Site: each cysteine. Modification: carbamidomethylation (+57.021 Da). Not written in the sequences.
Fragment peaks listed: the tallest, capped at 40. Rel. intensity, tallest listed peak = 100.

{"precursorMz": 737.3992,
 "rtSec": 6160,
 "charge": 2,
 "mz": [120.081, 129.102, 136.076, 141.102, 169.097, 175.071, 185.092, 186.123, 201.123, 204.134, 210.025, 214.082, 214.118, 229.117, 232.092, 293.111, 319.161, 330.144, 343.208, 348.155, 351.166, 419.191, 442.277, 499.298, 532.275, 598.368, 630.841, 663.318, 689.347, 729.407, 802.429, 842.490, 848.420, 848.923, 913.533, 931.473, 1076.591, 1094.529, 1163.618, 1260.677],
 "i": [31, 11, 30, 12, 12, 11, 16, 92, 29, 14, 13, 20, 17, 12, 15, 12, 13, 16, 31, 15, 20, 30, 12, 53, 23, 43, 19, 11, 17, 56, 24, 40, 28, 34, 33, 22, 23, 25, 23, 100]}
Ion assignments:
y3	343.208
y4	442.277
y5	499.298
y6	598.368
y7	729.407
y8	842.490
y9	913.533
y10	1076.591
y11	1163.618
y12	1260.677
y12^2+	630.841
b2	214.118
a2	186.123
int. PA-CO	141.102
int. PA	169.097
int. PS	185.092
int. PSY-H2O	330.144
int. PSY	348.155
int. PSYA	419.191
int. PSYAL	532.275
int. PSYALM	663.318
imm Y	136.076
Match: NVPSYALMVGVPAR
Estimated probability: 99%
Other contenders: n/a
Formula: C66H108N18O18S
Monoisotopic mass: 1472.7810 Da
Mass error: +2.0 ppm
Bond coverage: 10 of 13
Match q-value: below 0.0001
From protein: UDP-2-acetamido-3-amino-2,3-dideoxy-D-glucuronate N-acetyltransferase (wbpD, G3XD01)
Location: 137-150
Organism: Pseudomonas aeruginosa
Observed mass: 1472.784 Da
Order taken from the database: N1-V2, P12-R14
Probably mixed in: SSGFYELEQLDGK, 2+, precursor 736.85. Ions: b2 175.071, y2 204.134, b3 232.092, y3 319.161, y6 689.347, y7 802.429, y8 931.473, y9 1094.529

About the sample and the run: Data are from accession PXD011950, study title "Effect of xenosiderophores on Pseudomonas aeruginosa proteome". The analysed material came from Pseudomonas aeruginosa PAO1. Sample conditions: strain: PAO1; material: cell lysate; medium: iron-starvation medium. Protease used: trypsin. These spectra were measured on Q Exactive.